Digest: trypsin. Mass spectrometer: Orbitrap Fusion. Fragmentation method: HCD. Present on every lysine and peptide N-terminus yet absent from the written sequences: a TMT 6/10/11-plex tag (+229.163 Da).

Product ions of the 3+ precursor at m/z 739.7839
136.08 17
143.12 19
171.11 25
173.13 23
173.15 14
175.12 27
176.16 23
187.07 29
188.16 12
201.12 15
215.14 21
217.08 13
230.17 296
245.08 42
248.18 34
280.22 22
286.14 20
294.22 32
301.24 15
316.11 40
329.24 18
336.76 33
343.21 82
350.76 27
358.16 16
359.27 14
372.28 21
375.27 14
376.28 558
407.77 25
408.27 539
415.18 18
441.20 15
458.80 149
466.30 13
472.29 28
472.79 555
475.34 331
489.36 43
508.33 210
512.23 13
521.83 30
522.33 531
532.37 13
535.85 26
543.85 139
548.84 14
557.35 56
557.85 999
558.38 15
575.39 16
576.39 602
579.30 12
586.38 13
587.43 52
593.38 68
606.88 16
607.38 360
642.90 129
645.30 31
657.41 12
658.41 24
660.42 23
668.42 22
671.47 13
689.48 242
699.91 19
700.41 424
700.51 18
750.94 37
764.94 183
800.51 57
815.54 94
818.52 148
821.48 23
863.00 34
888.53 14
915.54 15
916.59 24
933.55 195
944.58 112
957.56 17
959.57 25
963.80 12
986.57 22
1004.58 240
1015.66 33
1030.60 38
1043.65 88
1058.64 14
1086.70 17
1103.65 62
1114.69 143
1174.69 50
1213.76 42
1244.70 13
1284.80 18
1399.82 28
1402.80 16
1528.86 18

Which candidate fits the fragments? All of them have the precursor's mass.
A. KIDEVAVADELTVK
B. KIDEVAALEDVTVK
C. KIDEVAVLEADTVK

Choice A, KIDEVAVADELTVK. The number of matched b and y ions is 31 for A, 19 for B and 22 for C.

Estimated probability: 0.99
Assigned peaks: 143.12 int(VA-CO), 171.11 int(VA), 173.13 int(TV-CO), 187.07 int(AD), 201.12 int(TV), 215.14 int(LT), 217.08 int(DE-CO), 230.17 tag ion, 245.08 int(DE), 286.14 int(VAD), 294.22 b1++, 316.11 int(ADE), 350.76 b2++, 358.16 int(IDE), 376.28 y1+, 408.27 b3++, 415.18 int(DEVA), 472.79 b4++, 475.34 y2+, 522.33 b5++, 548.84 b6-H2O++, 557.85 b6++, 558.38 y3-H2O+, 576.39 y3+, 587.43 b1+, 607.38 b7++, 642.90 b8++, 671.47 y4-H2O+, 689.48 y4+, 700.41 b9++, 700.51 b2+, 764.94 b10++, 800.51 y5-H2O+, 815.54 b3+, 818.52 y5+, 821.48 b11++, 863.00 b12-H2O++, 915.54 y6-H2O+, 916.59 a4+, 933.55 y6+, 944.58 b4+, 986.57 y7-H2O+, 1004.58 y7+, 1015.66 a5+, 1043.65 b5+, 1086.70 a6+, 1103.65 y8+, 1114.69 b6+, 1174.69 y9+, 1213.76 b7+, 1284.80 b8+, 1399.82 b9+, 1402.80 y11+, 1528.86 b10+